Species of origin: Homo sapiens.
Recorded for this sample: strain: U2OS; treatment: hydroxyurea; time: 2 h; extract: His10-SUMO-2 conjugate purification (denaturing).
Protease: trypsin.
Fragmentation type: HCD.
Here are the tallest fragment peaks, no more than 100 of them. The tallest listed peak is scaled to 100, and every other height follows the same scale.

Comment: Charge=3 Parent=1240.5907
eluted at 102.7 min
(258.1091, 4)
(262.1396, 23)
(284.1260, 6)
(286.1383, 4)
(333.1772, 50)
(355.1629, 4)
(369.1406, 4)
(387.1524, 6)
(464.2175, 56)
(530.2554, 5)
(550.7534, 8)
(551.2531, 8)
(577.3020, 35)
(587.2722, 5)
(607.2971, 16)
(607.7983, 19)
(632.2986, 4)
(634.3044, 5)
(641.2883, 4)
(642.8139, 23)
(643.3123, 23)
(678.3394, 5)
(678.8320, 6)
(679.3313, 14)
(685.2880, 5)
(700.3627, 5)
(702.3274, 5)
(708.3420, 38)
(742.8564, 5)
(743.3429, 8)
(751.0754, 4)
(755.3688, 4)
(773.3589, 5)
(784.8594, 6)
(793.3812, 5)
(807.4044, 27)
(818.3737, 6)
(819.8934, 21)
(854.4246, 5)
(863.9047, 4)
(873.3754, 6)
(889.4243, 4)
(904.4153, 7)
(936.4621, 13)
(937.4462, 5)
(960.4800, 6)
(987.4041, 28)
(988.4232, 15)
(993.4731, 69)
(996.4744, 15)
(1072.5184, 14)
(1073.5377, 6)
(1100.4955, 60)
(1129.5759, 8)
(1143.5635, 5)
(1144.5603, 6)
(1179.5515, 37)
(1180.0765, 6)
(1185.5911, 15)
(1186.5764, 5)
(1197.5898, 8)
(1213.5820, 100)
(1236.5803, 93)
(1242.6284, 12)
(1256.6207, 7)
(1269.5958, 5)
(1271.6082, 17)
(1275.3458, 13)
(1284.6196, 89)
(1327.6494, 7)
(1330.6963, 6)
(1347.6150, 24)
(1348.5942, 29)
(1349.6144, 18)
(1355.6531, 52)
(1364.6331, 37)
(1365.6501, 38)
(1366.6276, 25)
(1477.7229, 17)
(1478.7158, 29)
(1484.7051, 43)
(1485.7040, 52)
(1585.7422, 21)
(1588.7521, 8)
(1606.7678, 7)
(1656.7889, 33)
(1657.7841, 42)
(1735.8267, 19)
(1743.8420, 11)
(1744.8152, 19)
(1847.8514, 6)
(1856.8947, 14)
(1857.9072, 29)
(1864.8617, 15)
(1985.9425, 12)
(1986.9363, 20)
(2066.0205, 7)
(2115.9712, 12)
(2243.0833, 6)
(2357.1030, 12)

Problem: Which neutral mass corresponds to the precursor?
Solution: That works out to 3718.750 Da: (m/z − 1.00728) × 3.

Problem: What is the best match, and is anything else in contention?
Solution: [+42.0106]-AEGDNRSTNLLAAETASLEEQLQGWGEVMLMADK
Assignment confidence: 99%

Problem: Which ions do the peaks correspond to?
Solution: EQ internal (258.11) | y2 (262.14) | GEV internal (286.14) | y3 (333.18) | EEQ-18 internal (369.14) | EEQ internal (387.15) | y4 (464.22) | b10^2 (550.75) | b10^2 13C (551.25) | y5 (577.30) | b11^2 (607.30) | b11^2 13C (607.80) | b12-17^2 (634.30) | b12^2 (642.81) | b12^2 13C (643.31) | b13^2 (678.34) | b6 (685.29) | y6 (708.34) | b14^2 (742.86) | b15-17^2 (784.86) | b15^2 (793.38) | y7 (807.40) | b16-18^2 (819.89) | b17-17^2 (863.90) | b8 (873.38) | y8 (936.46) | b9 (987.40) | y9 (993.47) | b10 (1100.50) | y10 (1179.55) | a11 (1185.59) | b11 (1213.58) | y11 (1236.58) | a12 (1256.62) | b12 (1284.62) | y12-17 (1347.62) | b13 (1355.65) | y12 (1364.63) | y13 (1477.72) | y13 13C (1478.72) | b14 (1484.71) | b14 13C (1485.70) | b15 (1585.74) | y14-17 (1588.75) | b16 (1656.79) | b16 13C (1657.78) | b17 (1743.84) | b18 (1856.89) | b18 13C (1857.91) | b19 (1985.94) | b19 13C (1986.94) | b21 (2243.08)

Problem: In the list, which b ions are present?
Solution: b6, b8, b9, b10, b11, b12, b13, b14, b15, b16, b17, b18, b19 and b21.